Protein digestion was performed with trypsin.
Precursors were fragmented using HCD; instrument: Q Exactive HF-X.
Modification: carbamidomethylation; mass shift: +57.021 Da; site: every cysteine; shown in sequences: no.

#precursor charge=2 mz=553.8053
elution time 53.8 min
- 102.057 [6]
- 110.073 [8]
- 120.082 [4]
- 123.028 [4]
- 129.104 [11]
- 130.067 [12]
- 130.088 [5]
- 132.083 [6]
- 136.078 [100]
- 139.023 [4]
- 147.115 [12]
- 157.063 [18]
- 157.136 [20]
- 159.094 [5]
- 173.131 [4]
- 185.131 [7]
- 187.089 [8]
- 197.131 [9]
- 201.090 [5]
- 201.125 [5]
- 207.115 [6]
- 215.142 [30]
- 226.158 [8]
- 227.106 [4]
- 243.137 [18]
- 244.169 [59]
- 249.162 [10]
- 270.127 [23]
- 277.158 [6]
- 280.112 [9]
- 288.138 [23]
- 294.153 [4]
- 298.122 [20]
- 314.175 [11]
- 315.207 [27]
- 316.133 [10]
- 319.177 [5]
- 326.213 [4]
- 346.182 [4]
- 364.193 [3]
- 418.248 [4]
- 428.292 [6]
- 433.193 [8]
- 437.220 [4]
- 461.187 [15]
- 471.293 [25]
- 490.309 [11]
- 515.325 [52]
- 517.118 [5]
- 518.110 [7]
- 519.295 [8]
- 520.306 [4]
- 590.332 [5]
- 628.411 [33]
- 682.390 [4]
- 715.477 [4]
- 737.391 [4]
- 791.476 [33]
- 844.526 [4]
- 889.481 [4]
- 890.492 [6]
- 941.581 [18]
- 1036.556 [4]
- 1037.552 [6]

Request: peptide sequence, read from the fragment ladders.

The precursor ion (m/z 553.8053, charge 2+) has a neutral mass of 1105.596 Da.

The y ladder begins at 19.018 (water plus a proton) and is read from the C-terminus:
y1 147.115: +128.097 = K
y2 244.169: +97.054 = P
y3 315.207: +71.038 = A
y4 428.292: +113.085 = L/I
y5 515.325: +87.033 = S
y6 628.411: +113.086 = L/I
y7 791.476: +163.065 = Y
Subtracting the last y ion from MH+: 315.13 = a mass that would fit E + W

So far the sequence reads [gap 315.13]YLSLAPK, with masses in place of the unread parts. Any L could be I.

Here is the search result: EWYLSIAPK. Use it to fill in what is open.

315.13 = EW (calculated 315.122)
The whole peptide comes to 1105.581 Da, against 1105.596 measured.

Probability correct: 0.99
Peak annotations:
102.057 a1
129.104 y1-18
130.088 y1-17
136.078 imm. Y
147.115 y1
159.094 imm. W
173.131 int(LS-28)
201.125 int(LS)
226.158 y2-18
244.169 y2
249.162 y5-18^2
277.158 int(YL)
288.138 a2
298.122 b2-18
315.207 y3
316.133 b2
346.182 int(YLS-18)
364.193 int(YLS)
428.292 y4
461.187 b3-18
515.325 y5
628.411 y6
791.476 y7
Another precursor seems to contribute: ALADLHFGEIATVSGR/3 at m/z 552.97, with b2 185.131, y3 319.177, y4 418.248, y5 519.295, y6 590.332, y9 889.481, y10 1036.556